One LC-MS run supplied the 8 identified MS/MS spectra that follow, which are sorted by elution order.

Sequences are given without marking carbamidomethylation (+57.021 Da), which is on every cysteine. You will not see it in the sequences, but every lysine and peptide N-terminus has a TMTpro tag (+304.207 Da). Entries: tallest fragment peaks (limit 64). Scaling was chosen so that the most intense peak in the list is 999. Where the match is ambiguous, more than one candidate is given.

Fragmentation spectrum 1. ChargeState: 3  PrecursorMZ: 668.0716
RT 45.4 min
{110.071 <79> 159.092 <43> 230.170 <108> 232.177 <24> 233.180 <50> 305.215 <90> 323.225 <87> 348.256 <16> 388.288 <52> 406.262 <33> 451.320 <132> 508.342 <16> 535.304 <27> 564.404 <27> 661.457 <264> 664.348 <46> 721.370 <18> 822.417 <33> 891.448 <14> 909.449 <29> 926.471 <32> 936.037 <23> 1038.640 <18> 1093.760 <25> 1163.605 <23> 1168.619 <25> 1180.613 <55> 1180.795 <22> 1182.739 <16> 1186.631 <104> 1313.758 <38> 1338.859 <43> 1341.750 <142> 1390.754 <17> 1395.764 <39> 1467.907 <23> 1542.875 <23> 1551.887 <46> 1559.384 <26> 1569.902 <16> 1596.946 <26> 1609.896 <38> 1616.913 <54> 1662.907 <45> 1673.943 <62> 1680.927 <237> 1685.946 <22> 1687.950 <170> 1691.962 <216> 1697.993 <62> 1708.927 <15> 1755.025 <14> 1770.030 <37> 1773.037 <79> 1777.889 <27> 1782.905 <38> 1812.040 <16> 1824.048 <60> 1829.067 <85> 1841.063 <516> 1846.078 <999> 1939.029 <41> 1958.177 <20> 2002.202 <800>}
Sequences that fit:
  TEEGTSKPLK: firm
PTMs: only the fixed ones | Error: +0.1 ppm | Explained intensity: 33% | From protein: Inositol 1,4,5-trisphosphate-gated calcium channel ITPR1 (Itpr1, P29994) | Position in protein: 1155-1164 | Species: Rattus norvegicus | Order not shown by the fragments: none
Fragment assignments:
m/z 451.320: y1
m/z 564.404: y2
m/z 661.457: y3
m/z 1093.760: y4
m/z 1180.795: y5
m/z 1338.859: y7
m/z 1467.907: y8
m/z 1596.946: y9
m/z 406.262: b1
m/z 535.304: b2
m/z 664.348: b3
m/z 721.370: b4
m/z 822.417: b5
m/z 909.449: b6
m/z 1341.750: b7
m/z 1551.887: b9
m/z 1313.758: a7
m/z 2002.202: precursor
m/z 305.215: intact tag

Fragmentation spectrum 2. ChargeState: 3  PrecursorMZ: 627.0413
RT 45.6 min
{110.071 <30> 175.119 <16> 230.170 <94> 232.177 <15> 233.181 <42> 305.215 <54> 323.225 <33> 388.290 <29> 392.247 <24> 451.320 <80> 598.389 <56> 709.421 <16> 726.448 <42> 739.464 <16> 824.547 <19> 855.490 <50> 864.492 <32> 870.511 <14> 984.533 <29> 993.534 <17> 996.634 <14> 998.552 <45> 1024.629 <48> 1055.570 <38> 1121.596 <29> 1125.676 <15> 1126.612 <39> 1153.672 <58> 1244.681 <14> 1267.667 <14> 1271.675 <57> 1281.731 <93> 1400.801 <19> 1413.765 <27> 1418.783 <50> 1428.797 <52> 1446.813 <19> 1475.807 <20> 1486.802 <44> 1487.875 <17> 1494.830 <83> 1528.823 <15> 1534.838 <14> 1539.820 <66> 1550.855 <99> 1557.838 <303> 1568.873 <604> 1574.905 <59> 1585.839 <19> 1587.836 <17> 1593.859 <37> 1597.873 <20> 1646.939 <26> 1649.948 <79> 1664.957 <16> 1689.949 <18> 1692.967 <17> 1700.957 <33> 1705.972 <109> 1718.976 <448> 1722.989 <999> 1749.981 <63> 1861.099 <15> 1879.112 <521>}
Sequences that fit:
  SKAEEQFK: good
PTMs: only the fixed ones | Error: -0.6 ppm | Explained intensity: 24% | From protein: THO complex subunit 3 (Thoc3, A0ABZ3NNN9) | Position in protein: 221-228 | Species: Rattus norvegicus | Order not shown by the fragments: none
Fragment assignments:
m/z 451.320: y1
m/z 598.389: y2
m/z 726.448: y3
m/z 855.490: y4
m/z 984.533: y5
m/z 1055.570: y6
m/z 1487.875: y7
m/z 392.247: b1
m/z 824.547: b2
m/z 1024.629: b4
m/z 1153.672: b5
m/z 1281.731: b6
m/z 1428.797: b7
m/z 709.421: y3-NH3
m/z 996.634: a4
m/z 1125.676: a5
m/z 1400.801: a7
m/z 1879.112: precursor
m/z 305.215: intact tag

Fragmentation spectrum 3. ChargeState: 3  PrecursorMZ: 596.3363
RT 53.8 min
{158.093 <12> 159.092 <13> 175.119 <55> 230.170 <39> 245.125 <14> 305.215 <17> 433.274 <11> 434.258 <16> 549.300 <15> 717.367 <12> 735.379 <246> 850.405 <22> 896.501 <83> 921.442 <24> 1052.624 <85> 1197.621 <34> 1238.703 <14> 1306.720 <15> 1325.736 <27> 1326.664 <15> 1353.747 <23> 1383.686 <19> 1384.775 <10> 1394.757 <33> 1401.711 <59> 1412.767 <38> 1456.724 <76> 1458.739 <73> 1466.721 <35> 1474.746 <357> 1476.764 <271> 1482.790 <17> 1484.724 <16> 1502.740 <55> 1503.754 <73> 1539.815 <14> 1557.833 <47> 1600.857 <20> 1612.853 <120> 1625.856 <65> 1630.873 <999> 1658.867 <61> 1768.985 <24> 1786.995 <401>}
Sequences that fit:
  EKADWSSLSR: firm
PTMs: only the fixed ones | Error: +0.0 ppm | Explained intensity: 29% | From protein: Cytochrome c oxidase subunit 4 isoform 1, mitochondrial (Cox4i1, P10888) | Position in protein: 66-75 | Species: Rattus norvegicus | Order not shown by the fragments: L8-S9
Fragment assignments:
m/z 175.119: y1
m/z 549.300: y5
m/z 735.379: y6
m/z 850.405: y7
m/z 921.442: y8
m/z 1353.747: y9
m/z 434.258: b1
m/z 1052.624: b4
m/z 1238.703: b5
m/z 1325.736: b6
m/z 1412.767: b7
m/z 158.093: y1-NH3
m/z 245.125: y2-NH3
m/z 717.367: y6-H2O
m/z 1394.757: b7-H2O
m/z 1384.775: a7
m/z 1786.995: precursor
m/z 159.092: W immonium
m/z 305.215: intact tag

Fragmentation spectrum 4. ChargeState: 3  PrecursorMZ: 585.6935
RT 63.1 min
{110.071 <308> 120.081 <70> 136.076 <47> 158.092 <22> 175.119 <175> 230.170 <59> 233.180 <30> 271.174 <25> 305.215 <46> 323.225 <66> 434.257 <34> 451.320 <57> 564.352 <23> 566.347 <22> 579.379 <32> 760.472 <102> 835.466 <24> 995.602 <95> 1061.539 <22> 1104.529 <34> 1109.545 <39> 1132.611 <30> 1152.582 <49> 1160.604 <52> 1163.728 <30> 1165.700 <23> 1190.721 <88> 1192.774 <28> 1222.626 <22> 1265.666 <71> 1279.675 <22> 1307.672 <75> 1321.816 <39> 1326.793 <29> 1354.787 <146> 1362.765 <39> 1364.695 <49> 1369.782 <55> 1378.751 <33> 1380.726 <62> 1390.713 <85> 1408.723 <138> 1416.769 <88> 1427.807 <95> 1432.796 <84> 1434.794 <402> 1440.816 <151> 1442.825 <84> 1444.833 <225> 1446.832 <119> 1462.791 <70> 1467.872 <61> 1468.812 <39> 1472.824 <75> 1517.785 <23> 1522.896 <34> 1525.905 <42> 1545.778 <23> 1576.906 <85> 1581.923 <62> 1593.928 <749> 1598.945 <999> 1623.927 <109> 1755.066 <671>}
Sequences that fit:
  EEKPVYILR: good
PTMs: only the fixed ones | Error: -0.0 ppm | Explained intensity: 23% | From protein: Cadherin-6 (Cdh6, P55280) | Position in protein: 119-127 | Species: Rattus norvegicus | Order not shown by the fragments: P4-V5
Fragment assignments:
m/z 175.119: y1
m/z 564.352: y4
m/z 760.472: y6
m/z 1192.774: y7
m/z 1321.816: y8
m/z 434.257: b1
m/z 995.602: b3
m/z 1354.787: b6
m/z 1467.872: b7
m/z 158.092: y1-NH3
m/z 271.174: y2-NH3
m/z 1326.793: a6
m/z 1755.066: precursor
m/z 136.076: Y immonium
m/z 305.215: intact tag

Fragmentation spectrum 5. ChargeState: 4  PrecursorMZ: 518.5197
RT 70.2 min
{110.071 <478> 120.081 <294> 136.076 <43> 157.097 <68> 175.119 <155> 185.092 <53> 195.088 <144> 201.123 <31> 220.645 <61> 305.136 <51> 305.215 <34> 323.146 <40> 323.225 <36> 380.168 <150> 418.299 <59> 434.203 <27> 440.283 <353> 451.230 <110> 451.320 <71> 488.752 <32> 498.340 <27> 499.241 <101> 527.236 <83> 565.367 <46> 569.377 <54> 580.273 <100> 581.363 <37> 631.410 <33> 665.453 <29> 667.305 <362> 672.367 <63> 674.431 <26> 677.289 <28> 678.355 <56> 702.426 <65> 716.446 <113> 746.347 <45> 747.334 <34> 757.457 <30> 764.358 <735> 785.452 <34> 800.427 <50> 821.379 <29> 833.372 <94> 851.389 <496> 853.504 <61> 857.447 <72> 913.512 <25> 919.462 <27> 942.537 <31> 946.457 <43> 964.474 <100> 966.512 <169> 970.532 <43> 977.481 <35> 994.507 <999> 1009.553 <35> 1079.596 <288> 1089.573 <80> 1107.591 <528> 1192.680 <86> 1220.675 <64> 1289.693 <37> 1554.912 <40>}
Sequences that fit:
  HGQGFYLISPSEFER: firm
PTMs: only the fixed ones | Error: +0.1 ppm | Explained intensity: 72% | From protein: Lethal(2) giant larvae protein homolog 1 (Llgl1, Q8K4K5) | Position in protein: 919-933 | Species: Rattus norvegicus | Order not shown by the fragments: H1-Y6, F13-E14
Fragment assignments:
m/z 175.119: y1
m/z 451.230: y3
m/z 580.273: y4
m/z 667.305: y5
m/z 764.358: y6
m/z 851.389: y7
m/z 964.474: y8
m/z 994.507: b6
m/z 1107.591: b7
m/z 1220.675: b8
m/z 434.203: y3-NH3
m/z 746.347: y6-H2O
m/z 747.334: y6-NH3
m/z 833.372: y7-H2O
m/z 946.457: y8-H2O
m/z 977.481: b6-NH3
m/z 488.752: b6-H2O++
m/z 1089.573: b7-H2O
m/z 1289.693: b9-H2O
m/z 966.512: a6
m/z 1079.596: a7
m/z 1192.680: a8
m/z 157.097: SP-CO internal
m/z 185.092: SP internal
m/z 201.123: IS internal
m/z 110.071: H immonium
m/z 120.081: F immonium
m/z 136.076: Y immonium
m/z 305.215: intact tag

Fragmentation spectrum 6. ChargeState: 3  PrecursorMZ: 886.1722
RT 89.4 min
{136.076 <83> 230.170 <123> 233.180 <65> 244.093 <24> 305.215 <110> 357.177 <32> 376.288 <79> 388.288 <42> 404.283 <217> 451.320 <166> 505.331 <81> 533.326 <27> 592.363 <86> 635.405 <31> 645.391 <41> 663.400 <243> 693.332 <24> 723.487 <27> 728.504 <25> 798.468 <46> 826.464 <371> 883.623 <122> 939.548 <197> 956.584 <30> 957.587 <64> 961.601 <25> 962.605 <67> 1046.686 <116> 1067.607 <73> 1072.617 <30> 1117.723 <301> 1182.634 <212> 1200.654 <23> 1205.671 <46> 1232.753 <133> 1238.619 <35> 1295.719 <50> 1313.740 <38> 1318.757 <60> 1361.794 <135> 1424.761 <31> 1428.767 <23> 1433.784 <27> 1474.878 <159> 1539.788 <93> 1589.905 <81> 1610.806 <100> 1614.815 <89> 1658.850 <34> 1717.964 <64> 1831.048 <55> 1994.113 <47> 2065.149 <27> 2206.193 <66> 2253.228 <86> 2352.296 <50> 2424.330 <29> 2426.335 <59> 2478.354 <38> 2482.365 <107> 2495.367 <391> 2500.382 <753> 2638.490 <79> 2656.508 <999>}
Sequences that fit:
  VTSAYLQDIEDAYKK: firm
PTMs: only the fixed ones | Error: +0.2 ppm | Explained intensity: 65% | Order not shown by the fragments: none
Fragment assignments:
m/z 451.320: y1
m/z 883.623: y2
m/z 1046.686: y3
m/z 1117.723: y4
m/z 1232.753: y5
m/z 1361.794: y6
m/z 1474.878: y7
m/z 1589.905: y8
m/z 1717.964: y9
m/z 1831.048: y10
m/z 1994.113: y11
m/z 2065.149: y12
m/z 2253.228: y14
m/z 404.283: b1
m/z 505.331: b2
m/z 592.363: b3
m/z 663.400: b4
m/z 826.464: b5
m/z 939.548: b6
m/z 1067.607: b7
m/z 1182.634: b8
m/z 1295.719: b9
m/z 1424.761: b10
m/z 1539.788: b11
m/z 2206.193: b14
m/z 645.391: b4-H2O
m/z 376.288: a1
m/z 635.405: a4
m/z 798.468: a5
m/z 2656.508: precursor
m/z 244.093: QD internal
m/z 357.177: LQD internal
m/z 136.076: Y immonium
m/z 305.215: intact tag

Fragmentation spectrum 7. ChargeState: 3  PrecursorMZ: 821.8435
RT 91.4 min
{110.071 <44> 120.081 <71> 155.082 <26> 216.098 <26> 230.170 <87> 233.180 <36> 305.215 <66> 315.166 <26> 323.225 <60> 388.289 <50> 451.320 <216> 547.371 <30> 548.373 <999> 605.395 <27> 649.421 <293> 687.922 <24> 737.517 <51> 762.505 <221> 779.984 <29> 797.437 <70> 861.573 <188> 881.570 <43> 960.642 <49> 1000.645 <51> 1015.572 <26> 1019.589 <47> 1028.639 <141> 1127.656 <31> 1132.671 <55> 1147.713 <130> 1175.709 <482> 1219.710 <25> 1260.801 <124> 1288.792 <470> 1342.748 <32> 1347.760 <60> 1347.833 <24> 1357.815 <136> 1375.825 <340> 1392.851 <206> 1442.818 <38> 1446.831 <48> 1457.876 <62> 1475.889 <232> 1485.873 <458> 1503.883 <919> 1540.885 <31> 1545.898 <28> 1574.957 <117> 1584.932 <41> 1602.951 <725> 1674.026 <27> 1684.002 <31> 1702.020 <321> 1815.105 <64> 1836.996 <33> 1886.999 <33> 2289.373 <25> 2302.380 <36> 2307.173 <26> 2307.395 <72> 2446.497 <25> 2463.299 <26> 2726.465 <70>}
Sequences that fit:
  KGSFFISQVVLTPK: firm
PTMs: only the fixed ones | Error: +0.2 ppm | Explained intensity: 82% | From protein: Phosphatidylinositol-specific phospholipase C, X domain containing 3 (Plcxd3, D4A1H2) | Position in protein: 239-252 | Species: Rattus norvegicus | Order not shown by the fragments: G2-S3
Fragment assignments:
m/z 451.320: y1
m/z 548.373: y2
m/z 649.421: y3
m/z 762.505: y4
m/z 861.573: y5
m/z 960.642: y6
m/z 737.517: b1
m/z 881.570: b3
m/z 1028.639: b4
m/z 1175.709: b5
m/z 1288.792: b6
m/z 1375.825: b7
m/z 1503.883: b8
m/z 1602.951: b9
m/z 1702.020: b10
m/z 1815.105: b11
m/z 1357.815: b7-H2O
m/z 1485.873: b8-H2O
m/z 1584.932: b9-H2O
m/z 1684.002: b10-H2O
m/z 1000.645: a4
m/z 1147.713: a5
m/z 1260.801: a6
m/z 1347.833: a7
m/z 1475.889: a8
m/z 1574.957: a9
m/z 1674.026: a10
m/z 216.098: SQ internal
m/z 315.166: SQV internal
m/z 120.081: F immonium
m/z 305.215: intact tag

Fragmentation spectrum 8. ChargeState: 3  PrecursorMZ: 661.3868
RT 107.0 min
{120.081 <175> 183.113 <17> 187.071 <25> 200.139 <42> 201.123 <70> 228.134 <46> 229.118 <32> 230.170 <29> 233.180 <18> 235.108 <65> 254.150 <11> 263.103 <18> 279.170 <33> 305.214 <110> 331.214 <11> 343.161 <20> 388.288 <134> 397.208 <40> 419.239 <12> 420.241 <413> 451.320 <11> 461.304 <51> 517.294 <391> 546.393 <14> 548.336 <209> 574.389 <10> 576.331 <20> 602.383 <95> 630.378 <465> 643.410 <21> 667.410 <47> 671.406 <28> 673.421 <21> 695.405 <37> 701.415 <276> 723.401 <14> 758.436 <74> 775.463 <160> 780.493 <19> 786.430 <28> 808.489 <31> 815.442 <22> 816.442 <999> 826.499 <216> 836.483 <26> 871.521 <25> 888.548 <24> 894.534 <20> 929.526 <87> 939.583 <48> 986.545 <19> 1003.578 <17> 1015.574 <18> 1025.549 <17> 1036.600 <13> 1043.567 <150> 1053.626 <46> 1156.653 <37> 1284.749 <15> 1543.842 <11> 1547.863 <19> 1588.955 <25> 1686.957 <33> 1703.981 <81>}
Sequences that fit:
  DPLADLNIKDFL: firm
PTMs: only the fixed ones | Error: +0.2 ppm | Explained intensity: 86% | From protein: Clathrin coat assembly protein AP180 (Snap91, Q05140) | Position in protein: 904-915 | Species: Rattus norvegicus | Order not shown by the fragments: F11-L12
Fragment assignments:
m/z 279.170: y2
m/z 826.499: y4
m/z 939.583: y5
m/z 1053.626: y6
m/z 420.241: b1
m/z 517.294: b2
m/z 630.378: b3
m/z 701.415: b4
m/z 816.442: b5
m/z 929.526: b6
m/z 1043.567: b7
m/z 1156.653: b8
m/z 1588.955: b9
m/z 1703.981: b10
m/z 808.489: y4-H2O
m/z 1036.600: y6-NH3
m/z 1686.957: b10-NH3
m/z 602.383: a3
m/z 673.421: a4
m/z 1015.574: a7
m/z 187.071: AD internal
m/z 200.139: LN-CO internal
m/z 201.123: DL-CO internal
m/z 228.134: LN internal
m/z 229.118: DL internal
m/z 235.108: DF-CO internal
m/z 263.103: DF internal
m/z 343.161: DLN internal
m/z 397.208: PLAD internal
m/z 546.393: IK internal
m/z 548.336: KD internal
m/z 695.405: KDF internal
m/z 775.463: NIKD internal
m/z 120.081: F immonium
m/z 305.214: intact tag

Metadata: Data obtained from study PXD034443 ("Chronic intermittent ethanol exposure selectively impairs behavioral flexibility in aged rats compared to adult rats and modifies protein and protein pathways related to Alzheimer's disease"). The origin of the sample is Rattus norvegicus. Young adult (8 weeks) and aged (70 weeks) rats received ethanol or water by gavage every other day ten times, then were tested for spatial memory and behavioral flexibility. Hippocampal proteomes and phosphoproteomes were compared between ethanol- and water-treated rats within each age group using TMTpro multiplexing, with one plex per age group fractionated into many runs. Sample details: material: hippocampus; time: young adult (8 weeks old at start); tmt mix: ethanol gavage and water gavage rats; fraction: 5. Peptides were produced with trypsin as the protease. Instrument = Q Exactive HF.